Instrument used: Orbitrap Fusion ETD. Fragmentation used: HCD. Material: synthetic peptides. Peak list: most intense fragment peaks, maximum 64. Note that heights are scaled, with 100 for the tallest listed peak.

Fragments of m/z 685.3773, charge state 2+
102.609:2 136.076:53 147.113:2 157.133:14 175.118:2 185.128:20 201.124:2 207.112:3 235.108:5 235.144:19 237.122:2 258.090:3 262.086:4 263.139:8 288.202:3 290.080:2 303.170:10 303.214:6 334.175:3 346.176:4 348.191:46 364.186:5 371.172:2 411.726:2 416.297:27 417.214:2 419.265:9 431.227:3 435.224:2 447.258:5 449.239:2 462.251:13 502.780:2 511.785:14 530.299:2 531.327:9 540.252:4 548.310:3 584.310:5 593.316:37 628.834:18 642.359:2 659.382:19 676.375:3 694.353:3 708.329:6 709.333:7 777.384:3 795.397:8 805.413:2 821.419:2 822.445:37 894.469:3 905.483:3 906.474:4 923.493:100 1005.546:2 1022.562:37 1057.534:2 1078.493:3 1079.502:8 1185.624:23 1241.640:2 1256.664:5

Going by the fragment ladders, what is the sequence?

The precursor sits at m/z 685.3773 with charge 2+, so the neutral mass is 1368.740 Da.

y fragments, read from the C-terminus, starting with one water and one proton (19.018):
y1 147.113: +128.095 = K
y2 303.214: +156.101 = R
y3 416.297: +113.083 = L/I
y4 531.327: +115.030 = D
y5 659.382: +128.055 = Q
y6 822.445: +163.063 = Y
y7 923.493: +101.048 = T
y8 1022.562: +99.069 = V
y9 1185.624: +163.062 = Y
y10 1256.664: +71.040 = A
Last y ion to whole peptide (MH+): 113.08 = L/I

The b-ion series, read from the N-terminus, with a start of 1.007 (one proton):
b2 185.128: +184.121 = maybe A + L/I; order not shown
b3 348.191: +163.063 = Y
b4 447.258: +99.067 = V
b5 548.310: +101.052 = T

Match = LAYVTYQDIRK, mass (calc.) = 1368.740 Da. The mass differences alone cannot distinguish L from I.

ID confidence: very high
What each peak is:
mz,ion
136.08,immonium Y
147.11,y1
157.13,a2
185.13,b2
201.12,internal VT
207.11,internal AY-28
235.11,internal AY
235.14,internal YV-28
263.14,internal YV
303.21,y2
334.18,internal AYV
346.18,internal YVT-18
348.19,b3
364.19,internal YVT
411.73,y6(2+)
416.30,y3
419.27,a4
435.22,internal AYVT
447.26,b4
462.25,y7(2+)
502.78,y8-18(2+)
511.79,y8(2+)
530.30,b5-18
531.33,y4
548.31,b5
584.31,y9-18(2+)
593.32,y9(2+)
628.83,y10(2+)
642.36,y5-17
659.38,y5
676.38,precursor-18(2+)
805.41,y6-17
821.42,b7-18
822.45,y6
905.48,y7-18
906.47,y7-17
923.49,y7
1022.56,y8
1185.62,y9
1256.66,y10